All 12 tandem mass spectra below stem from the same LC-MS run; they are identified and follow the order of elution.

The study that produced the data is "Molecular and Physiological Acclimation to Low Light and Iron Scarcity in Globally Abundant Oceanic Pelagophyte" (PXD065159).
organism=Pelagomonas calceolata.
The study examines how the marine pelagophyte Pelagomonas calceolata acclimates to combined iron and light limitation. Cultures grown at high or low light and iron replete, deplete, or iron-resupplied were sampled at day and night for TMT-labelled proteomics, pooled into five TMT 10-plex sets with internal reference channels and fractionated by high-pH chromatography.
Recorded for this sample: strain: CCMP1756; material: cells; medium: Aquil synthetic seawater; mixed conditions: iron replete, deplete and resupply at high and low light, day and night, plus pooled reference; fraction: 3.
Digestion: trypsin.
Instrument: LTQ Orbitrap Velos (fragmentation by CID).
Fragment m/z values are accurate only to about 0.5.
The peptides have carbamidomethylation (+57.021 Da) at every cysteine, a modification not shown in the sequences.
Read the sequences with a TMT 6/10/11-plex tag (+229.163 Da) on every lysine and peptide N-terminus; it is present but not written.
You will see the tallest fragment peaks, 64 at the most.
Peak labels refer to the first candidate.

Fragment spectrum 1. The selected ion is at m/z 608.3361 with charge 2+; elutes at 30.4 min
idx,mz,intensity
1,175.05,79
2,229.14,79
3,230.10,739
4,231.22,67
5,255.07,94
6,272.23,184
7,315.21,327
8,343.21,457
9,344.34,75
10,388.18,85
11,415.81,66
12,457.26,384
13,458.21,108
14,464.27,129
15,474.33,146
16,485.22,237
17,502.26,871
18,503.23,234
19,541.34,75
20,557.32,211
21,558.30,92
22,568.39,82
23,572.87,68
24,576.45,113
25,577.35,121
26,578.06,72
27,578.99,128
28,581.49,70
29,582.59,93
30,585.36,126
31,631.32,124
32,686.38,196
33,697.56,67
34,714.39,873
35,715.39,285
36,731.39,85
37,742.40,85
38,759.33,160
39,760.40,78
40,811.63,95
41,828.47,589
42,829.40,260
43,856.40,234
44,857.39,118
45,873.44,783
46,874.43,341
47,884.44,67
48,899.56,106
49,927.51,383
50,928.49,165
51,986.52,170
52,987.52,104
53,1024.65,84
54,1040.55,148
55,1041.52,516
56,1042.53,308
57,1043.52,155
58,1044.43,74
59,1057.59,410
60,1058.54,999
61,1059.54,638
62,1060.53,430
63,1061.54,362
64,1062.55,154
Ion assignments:
mz,ion
175.05,y1 +R
388.18,y3 +VN
502.26,y4 +N
631.32,y5 +E
759.33,y6 +Q
873.44,y7 +N
343.21,b1 +I
457.26,b2 +N
585.36,b3 +Q
714.39,b4 +E
828.47,b5 +N
927.51,b6 +V
1041.52,b7 +N
485.22,y4-NH3
856.40,y7-NH3
568.39,b3-NH3
315.21,a1
557.32,a3
686.38,a4
458.21,b2+i
503.23,y4+i
715.39,b4+i
760.40,y6+i
829.40,b5+i
857.39,y7-NH3+i
874.43,y7+i
928.49,b6+i
1042.53,b7+i
Possible identities:
- INQENVNR [very high, 99%]
Cleavages seen: 7 of 7
Source protein: Uncharacterized protein (PECAL_2P24290, A0A8J2WVS5)
Observed mass: 1214.658 Da

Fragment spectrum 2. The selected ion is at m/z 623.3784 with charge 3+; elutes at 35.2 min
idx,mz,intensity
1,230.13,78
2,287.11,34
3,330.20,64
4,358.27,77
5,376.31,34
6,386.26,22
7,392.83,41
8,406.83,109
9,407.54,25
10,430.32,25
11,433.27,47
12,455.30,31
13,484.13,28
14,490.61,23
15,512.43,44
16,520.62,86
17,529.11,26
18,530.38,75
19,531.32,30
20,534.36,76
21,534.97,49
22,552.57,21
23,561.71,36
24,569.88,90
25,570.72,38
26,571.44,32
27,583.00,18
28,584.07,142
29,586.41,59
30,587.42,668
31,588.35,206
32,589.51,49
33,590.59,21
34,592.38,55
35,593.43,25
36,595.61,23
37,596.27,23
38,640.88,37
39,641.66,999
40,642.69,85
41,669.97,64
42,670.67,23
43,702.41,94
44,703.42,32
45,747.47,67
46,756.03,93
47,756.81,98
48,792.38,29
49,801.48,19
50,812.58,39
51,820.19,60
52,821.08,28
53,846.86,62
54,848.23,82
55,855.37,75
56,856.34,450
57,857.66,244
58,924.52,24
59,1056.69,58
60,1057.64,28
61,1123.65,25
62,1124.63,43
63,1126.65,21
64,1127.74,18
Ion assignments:
mz,ion
376.31,y1 +K
433.27,y2 +G
530.38,y3 +P
587.42,y4 +G
702.41,y5 +D
801.48,y6 +V
1056.69,y9 +PGT
756.03,y11(2+) +PK
287.11,b1 +G
812.58,b4 +APK
406.83,b4(2+)
534.36,b7(2+) +PGT
584.07,b8(2+) +V
641.66,b9(2+) +D
669.97,b10(2+) +G
520.62,y9-NH3(2+)
330.20,a2
531.32,y3+i
588.35,y4+i
703.42,y5+i
1057.64,y9+i
Possible identities:
- GAPKPGTVDGPGK [very high, 99%]
Cleavages seen: 9 of 12
Source protein: Small EDRK-rich factor-like N-terminal domain-containing protein (PCAL00307_LOCUS4371, A0A7S3ZNK1)
Observed mass: 1867.113 Da

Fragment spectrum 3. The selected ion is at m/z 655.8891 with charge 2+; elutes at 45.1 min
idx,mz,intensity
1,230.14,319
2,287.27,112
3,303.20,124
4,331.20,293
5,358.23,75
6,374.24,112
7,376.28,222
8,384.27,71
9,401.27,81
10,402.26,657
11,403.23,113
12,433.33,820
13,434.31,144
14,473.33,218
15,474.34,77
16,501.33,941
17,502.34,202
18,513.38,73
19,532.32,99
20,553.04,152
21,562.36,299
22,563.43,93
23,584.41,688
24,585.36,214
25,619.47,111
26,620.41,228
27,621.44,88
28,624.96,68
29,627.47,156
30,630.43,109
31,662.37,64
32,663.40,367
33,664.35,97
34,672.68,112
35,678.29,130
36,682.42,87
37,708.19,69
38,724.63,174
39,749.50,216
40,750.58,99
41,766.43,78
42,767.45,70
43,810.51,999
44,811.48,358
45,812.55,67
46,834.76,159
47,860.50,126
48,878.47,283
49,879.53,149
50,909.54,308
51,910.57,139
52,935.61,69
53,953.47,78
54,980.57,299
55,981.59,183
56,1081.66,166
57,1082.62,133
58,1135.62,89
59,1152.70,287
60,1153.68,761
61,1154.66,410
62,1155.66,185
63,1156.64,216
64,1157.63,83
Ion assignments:
mz,ion
376.28,y1 +K
433.33,y2 +G
562.36,y3 +E
663.40,y4 +T
810.51,y5 +F
909.54,y6 +V
980.57,y7 +A
331.20,b1 +T
402.26,b2 +A
501.33,b3 +V
749.50,b5 +FT
878.47,b6 +E
935.61,b7 +G
358.23,y1-H2O
384.27,b2-H2O
630.43,b4-H2O
860.50,b6-H2O
303.20,a1
374.24,a2
473.33,a3
620.41,a4
403.23,b2+i
434.31,y2+i
502.34,b3+i
563.43,y3+i
664.35,y4+i
750.58,b5+i
811.48,y5+i
879.53,b6+i
910.57,y6+i
981.59,y7+i
Possible identities:
- TAVFTEGK [very high, 99%]
Cleavages seen: 7 of 7
Source protein: UTP--glucose-1-phosphate uridylyltransferase (PECAL_5P06530, A0A8J2STQ1)
Observed mass: 1309.764 Da

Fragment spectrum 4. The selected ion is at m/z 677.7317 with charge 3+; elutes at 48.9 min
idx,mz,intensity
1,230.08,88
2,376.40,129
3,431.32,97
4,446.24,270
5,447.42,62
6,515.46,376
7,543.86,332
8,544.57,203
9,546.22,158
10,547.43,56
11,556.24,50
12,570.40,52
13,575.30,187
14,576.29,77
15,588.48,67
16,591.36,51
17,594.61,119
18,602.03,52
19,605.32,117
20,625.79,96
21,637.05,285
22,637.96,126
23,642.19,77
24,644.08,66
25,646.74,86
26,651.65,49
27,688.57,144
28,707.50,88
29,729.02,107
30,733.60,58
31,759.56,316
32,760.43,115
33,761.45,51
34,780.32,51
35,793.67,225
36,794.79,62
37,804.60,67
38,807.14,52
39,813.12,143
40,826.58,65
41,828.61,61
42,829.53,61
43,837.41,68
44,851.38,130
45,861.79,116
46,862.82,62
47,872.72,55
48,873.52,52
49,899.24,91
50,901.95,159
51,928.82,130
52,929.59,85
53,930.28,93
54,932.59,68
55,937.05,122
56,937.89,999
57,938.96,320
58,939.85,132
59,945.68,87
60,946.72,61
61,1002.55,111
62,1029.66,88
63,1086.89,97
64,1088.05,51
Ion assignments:
mz,ion
376.40,y1 +K
733.60,y2 +K
804.60,y3 +A
861.79,y4 +G
431.32,y4(2+)
932.59,y5 +A
1029.66,y6 +P
515.46,y6(2+)
1086.89,y7 +G
543.86,y7(2+)
637.05,y8(2+) +W
729.02,y10(2+) +LA
793.67,y11(2+) +E
851.38,y12(2+) +D
446.24,b2 +TD
575.30,b3 +E
688.57,b4 +L
759.56,b5 +A
945.68,b6 +W
1002.55,b7 +G
828.61,b12(2+)
447.42,b2+i
576.29,b3+i
760.43,b5+i
862.82,y4+i
946.72,b6+i
1088.05,y7+i
Possible identities:
- TDELAWGPAGAKK [very high, 99%]
Cleavages seen: 12 of 12
Source protein: Uncharacterized protein (PECAL_3P27060, A0A8J2SRD3)
Observed mass: 2030.173 Da

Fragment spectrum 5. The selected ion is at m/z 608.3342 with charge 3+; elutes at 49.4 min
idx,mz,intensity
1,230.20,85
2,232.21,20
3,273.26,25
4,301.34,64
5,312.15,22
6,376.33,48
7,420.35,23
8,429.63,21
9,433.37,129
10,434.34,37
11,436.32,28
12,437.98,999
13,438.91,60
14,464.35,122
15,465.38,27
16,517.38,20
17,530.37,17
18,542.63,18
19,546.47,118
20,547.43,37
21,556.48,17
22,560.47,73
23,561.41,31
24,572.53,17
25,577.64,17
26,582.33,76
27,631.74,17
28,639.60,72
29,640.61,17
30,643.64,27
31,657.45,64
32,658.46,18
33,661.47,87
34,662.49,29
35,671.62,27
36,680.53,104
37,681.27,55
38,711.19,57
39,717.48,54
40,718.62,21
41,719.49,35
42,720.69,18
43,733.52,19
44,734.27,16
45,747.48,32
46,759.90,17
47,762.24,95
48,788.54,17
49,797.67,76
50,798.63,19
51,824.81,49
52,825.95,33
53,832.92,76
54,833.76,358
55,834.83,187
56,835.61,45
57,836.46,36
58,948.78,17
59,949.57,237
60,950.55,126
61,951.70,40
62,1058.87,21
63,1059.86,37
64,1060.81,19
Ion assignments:
mz,ion
376.33,y1 +K
433.37,y2 +G
546.47,y3 +L
661.47,y4 +D
437.98,y6(2+) +GR
680.53,y10(2+)
762.24,y11(2+) +Y
301.34,b1 +A
464.35,b2 +Y
747.48,b4 +PW
949.57,b6 +SD
639.60,b9(2+) +GRD
273.26,a1
436.32,a2
719.49,a4
434.34,y2+i
465.38,b2+i
547.43,y3+i
662.49,y4+i
950.55,b6+i
Possible identities:
- AYPWSDGRDLGK [very high, 99%]
Cleavages seen: 8 of 11
Source protein: Cation-transporting P-type ATPase N-terminal domain-containing protein (PECAL_6P04890, A0A8J2T1N8)
Observed mass: 1821.981 Da

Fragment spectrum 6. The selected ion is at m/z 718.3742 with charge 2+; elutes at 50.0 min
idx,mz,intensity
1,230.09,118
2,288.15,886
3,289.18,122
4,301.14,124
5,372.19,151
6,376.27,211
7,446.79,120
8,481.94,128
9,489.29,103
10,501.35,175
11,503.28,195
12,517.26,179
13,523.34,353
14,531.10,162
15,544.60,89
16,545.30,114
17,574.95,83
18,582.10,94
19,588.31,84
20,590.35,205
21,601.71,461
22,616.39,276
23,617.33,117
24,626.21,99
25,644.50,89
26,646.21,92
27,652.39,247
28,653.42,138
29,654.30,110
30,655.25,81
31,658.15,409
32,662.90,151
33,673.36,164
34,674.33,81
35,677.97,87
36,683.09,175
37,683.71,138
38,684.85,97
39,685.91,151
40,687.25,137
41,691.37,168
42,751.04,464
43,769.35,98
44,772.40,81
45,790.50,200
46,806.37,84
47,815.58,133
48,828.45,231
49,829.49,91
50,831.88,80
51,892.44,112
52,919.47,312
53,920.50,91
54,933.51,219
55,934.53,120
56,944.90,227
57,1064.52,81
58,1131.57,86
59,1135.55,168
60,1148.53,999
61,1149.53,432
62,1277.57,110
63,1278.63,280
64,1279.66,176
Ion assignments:
mz,ion
288.15,y2 +LR
517.26,y4 +ND
646.21,y5 +E
933.51,y8 +STV
1064.52,y9 +M
1135.55,y10 +A
301.14,b1 +A
372.19,b2 +A
503.28,b3 +M
590.35,b4 +S
691.37,b5 +T
790.50,b6 +V
919.47,b7 +E
1148.53,b9 +ND
828.45,y7-H2O
673.36,b5-H2O
772.40,b6-H2O
1131.57,b9-NH3
674.33,b5-H2O+i
829.49,y7-H2O+i
920.50,b7+i
934.53,y8+i
1149.53,b9+i
Possible identities:
- AAMSTVENDLR [very high, 99%]
Cleavages seen: 8 of 10
Source protein: Uncharacterized protein (PECAL_1P23280, A0A8J2SGS3)
Observed mass: 1434.734 Da

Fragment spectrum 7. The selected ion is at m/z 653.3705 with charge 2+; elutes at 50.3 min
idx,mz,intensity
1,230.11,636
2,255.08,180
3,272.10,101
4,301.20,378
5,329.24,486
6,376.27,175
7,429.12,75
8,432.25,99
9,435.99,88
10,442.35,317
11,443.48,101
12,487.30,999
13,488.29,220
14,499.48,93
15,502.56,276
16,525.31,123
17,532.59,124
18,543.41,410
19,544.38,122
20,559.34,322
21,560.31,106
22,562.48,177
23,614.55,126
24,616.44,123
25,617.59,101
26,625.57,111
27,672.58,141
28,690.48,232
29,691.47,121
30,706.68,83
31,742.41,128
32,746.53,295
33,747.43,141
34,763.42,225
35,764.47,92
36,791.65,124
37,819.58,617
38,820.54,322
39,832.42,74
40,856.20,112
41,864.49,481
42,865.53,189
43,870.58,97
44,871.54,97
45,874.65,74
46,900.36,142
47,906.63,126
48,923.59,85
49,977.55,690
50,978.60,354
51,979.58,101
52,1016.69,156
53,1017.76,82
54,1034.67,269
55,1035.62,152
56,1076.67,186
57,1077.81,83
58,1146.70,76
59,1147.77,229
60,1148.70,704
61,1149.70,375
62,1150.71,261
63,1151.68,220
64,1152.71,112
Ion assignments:
mz,ion
272.10,y2 +PR
487.30,y4 +SQ
616.44,y5 +E
763.42,y6 +F
864.49,y7 +T
977.55,y8 +L
329.24,b1 +V
442.35,b2 +L
543.41,b3 +T
690.48,b4 +F
819.58,b5 +E
906.63,b6 +S
1034.67,b7 +Q
525.31,b3-H2O
1016.69,b7-H2O
301.20,a1
443.48,b2+i
488.29,y4+i
544.38,b3+i
691.47,b4+i
764.47,y6+i
820.54,b5+i
865.53,y7+i
978.60,y8+i
1017.76,b7-H2O+i
1035.62,b7+i
Possible identities:
- VLTFESQPR [very high, 99%]
Cleavages seen: 7 of 8
Source protein: DUF7788 domain-containing protein (PECAL_6P15920, A0A8J2T2X7)
Observed mass: 1304.726 Da

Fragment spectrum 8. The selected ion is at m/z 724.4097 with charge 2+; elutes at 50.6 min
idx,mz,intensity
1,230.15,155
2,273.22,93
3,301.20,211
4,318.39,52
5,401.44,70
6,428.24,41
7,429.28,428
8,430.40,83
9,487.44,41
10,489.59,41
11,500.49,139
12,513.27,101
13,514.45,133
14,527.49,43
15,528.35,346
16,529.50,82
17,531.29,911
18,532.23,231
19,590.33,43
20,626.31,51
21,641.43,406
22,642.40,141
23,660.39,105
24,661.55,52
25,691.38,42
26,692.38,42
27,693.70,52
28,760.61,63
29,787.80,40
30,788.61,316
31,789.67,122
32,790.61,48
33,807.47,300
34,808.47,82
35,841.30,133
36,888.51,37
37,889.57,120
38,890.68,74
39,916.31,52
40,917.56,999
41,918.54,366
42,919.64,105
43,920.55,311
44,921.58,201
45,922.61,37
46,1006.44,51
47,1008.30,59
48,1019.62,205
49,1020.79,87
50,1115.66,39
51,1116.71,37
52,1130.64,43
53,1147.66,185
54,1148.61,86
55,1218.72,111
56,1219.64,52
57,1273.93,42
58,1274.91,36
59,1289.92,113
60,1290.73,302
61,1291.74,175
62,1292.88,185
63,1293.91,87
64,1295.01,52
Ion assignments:
mz,ion
531.29,y5
660.39,y6 +E
807.47,y7 +F
920.55,y8 +L
1019.62,y9 +V
1147.66,y10 +Q
301.20,b1 +A
429.28,b2 +Q
528.35,b3 +V
641.43,b4 +L
788.61,b5 +F
917.56,b6 +E
1115.66,b8 +PT
513.27,y5-H2O
1130.64,y10-NH3
273.22,a1
401.44,a2
500.49,a3
760.61,a5
889.57,a6
430.40,b2+i
529.50,b3+i
532.23,y5+i
642.40,b4+i
661.55,y6+i
789.67,b5+i
808.47,y7+i
918.54,b6+i
921.58,y8+i
1020.79,y9+i
1148.61,y10+i
Possible identities:
- AQVLFEPTASR [very high, 99%]
Cleavages seen: 7 of 10
Observed mass: 1446.805 Da

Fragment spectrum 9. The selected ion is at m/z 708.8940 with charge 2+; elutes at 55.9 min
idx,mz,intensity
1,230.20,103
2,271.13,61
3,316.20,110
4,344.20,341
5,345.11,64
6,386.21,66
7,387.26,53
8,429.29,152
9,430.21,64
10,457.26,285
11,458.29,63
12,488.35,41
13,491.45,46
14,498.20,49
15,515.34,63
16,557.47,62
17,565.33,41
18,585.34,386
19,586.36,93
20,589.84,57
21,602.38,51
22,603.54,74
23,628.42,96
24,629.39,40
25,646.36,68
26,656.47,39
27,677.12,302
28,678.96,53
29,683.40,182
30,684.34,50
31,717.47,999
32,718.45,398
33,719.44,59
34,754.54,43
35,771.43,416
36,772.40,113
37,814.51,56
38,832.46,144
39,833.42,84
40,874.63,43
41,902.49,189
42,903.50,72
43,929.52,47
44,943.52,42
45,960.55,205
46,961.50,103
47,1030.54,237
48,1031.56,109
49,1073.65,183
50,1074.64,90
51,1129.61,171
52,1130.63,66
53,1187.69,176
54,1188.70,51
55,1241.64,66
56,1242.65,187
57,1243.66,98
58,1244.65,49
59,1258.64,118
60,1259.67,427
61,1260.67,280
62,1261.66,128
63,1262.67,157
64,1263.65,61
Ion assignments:
mz,ion
387.26,y3 +VIR
515.34,y4 +Q
646.36,y5 +M
717.47,y6 +A
832.46,y7 +D
960.55,y8 +Q
1073.65,y9 +L
344.20,b1 +N
457.26,b2 +L
585.34,b3 +Q
771.43,b5 +DA
902.49,b6 +M
1030.54,b7 +Q
1129.61,b8 +V
1242.65,b9 +I
271.13,y2-NH3
628.42,y5-H2O
814.51,y7-H2O
943.52,y8-NH3
683.40,b4-NH3
754.54,b5-NH3
316.20,a1
429.29,a2
557.47,a3
458.29,b2+i
586.36,b3+i
684.34,b4-NH3+i
718.45,y6+i
772.40,b5+i
833.42,y7+i
903.50,b6+i
961.50,y8+i
1031.56,b7+i
1074.64,y9+i
1130.63,b8+i
1243.66,b9+i
Possible identities:
- NLQDAMQVIR [very high, 99%]
Cleavages seen: 9 of 9
Source protein: T-complex protein 1 subunit gamma (PECAL_6P14280, A0A8J2X7E5)
Observed mass: 1415.773 Da

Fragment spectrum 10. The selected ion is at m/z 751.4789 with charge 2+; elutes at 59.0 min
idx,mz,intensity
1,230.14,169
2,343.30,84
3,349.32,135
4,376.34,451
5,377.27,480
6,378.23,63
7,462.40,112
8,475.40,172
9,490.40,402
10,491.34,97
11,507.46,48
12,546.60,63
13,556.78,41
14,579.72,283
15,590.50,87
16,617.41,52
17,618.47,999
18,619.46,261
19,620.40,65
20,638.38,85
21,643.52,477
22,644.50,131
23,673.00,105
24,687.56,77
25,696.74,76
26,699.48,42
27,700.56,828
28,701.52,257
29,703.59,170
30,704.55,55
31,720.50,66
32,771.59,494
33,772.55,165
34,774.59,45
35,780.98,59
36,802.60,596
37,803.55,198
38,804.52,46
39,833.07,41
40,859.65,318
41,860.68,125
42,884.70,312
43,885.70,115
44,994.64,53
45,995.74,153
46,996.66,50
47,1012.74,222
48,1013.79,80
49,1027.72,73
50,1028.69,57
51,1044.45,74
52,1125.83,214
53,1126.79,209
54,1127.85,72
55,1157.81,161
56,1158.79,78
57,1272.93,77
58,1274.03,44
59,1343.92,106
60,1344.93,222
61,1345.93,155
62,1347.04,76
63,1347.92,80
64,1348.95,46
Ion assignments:
mz,ion
376.34,y1 +K
475.40,y2 +V
546.60,y3 +A
643.52,y4 +P
700.56,y5 +G
771.59,y6 +A
884.70,y7 +L
1012.74,y8 +Q
1125.83,y9 +I
377.27,b1 +F
490.40,b2 +I
618.47,b3 +Q
802.60,b5 +LA
859.65,b6 +G
1027.72,b8 +PA
1126.79,b9 +V
994.64,y8-H2O
995.74,y8-NH3
349.32,a1
462.40,a2
590.50,a3
703.59,a4
774.59,a5
378.23,b1+i
491.34,b2+i
619.46,b3+i
644.50,y4+i
701.52,y5+i
772.55,y6+i
803.55,b5+i
860.68,b6+i
885.70,y7+i
996.66,y8-NH3+i
1013.79,y8+i
1028.69,b8+i
1127.85,b9+i
Possible identities:
- FIQLAGPAVK [very high, 99%]
Cleavages seen: 9 of 9
Observed mass: 1500.943 Da

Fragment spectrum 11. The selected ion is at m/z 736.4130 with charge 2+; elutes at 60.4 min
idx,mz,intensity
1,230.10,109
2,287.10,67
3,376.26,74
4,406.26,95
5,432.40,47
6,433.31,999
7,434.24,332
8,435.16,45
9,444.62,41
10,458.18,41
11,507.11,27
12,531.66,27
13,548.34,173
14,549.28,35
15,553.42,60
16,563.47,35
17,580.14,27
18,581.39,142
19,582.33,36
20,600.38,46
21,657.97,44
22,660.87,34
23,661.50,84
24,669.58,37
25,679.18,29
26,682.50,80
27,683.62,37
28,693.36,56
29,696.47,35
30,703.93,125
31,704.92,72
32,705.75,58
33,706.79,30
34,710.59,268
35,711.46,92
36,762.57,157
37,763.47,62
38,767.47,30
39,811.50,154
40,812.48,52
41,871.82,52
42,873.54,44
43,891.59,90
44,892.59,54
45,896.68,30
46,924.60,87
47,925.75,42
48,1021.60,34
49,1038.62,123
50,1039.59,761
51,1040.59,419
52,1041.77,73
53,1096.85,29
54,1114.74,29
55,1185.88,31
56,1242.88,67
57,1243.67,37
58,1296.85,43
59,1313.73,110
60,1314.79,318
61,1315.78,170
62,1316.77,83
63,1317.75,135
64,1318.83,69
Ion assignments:
mz,ion
376.26,y1 +K
433.31,y2 +G
548.34,y3 +D
661.50,y4 +I
762.57,y5 +T
891.59,y6 +E
1038.62,y7 +F
581.39,b3 +GFF
710.59,b4 +E
811.50,b5 +T
924.60,b6 +I
1039.59,b7 +D
873.54,y6-H2O
563.47,b3-H2O
406.26,a2
553.42,a3
682.50,a4
549.28,y3+i
582.33,b3+i
711.46,b4+i
763.47,y5+i
812.48,b5+i
892.59,y6+i
925.75,b6+i
1040.59,b7+i
Possible identities:
- GFFETIDGK [very high, 99%]
Cleavages seen: 7 of 8
Source protein: Uncharacterized protein (PECAL_3P05450, A0A8J2SNJ8)
Observed mass: 1470.811 Da

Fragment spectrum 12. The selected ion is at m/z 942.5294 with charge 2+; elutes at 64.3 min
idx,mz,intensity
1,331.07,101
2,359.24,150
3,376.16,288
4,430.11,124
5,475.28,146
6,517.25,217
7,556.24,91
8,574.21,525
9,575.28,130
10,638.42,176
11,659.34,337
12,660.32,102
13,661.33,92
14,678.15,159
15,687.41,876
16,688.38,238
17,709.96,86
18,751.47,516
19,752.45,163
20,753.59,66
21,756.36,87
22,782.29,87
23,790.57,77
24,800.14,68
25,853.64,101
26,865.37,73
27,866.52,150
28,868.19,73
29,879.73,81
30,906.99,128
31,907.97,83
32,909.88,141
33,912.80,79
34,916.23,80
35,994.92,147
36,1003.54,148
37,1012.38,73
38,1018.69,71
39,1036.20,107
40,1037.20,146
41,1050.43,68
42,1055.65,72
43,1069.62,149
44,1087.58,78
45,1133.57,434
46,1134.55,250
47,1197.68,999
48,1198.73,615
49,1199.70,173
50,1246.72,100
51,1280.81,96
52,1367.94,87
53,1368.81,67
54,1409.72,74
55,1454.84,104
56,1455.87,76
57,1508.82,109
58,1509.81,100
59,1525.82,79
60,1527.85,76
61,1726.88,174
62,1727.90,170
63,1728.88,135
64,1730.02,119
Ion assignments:
mz,ion
376.16,y1 +K
475.28,y2 +V
638.42,y3 +Y
751.47,y4 +L
866.52,y5 +D
1197.68,y8 +PSF
1454.84,y11 +SGL
1525.82,y12 +A
359.24,b1 +E
430.11,b2 +A
517.25,b3 +S
574.21,b4 +G
687.41,b5 +L
1018.69,b8 +PSF
1133.57,b9 +D
1246.72,b10 +L
1409.72,b11 +Y
1508.82,b12 +V
556.24,b4-H2O
331.07,a1
659.34,a5
575.28,b4+i
688.38,b5+i
752.45,y4+i
1134.55,b9+i
1198.73,y8+i
1455.87,y11+i
1509.81,b12+i
Possible identities:
- EASGLPSFDLYVK [very high, 99%]
Cleavages seen: 10 of 12
Source protein: PS II complex 12 kDa extrinsic protein (PECAL_3P12120, A0A8J2SPW2)
Observed mass: 1883.044 Da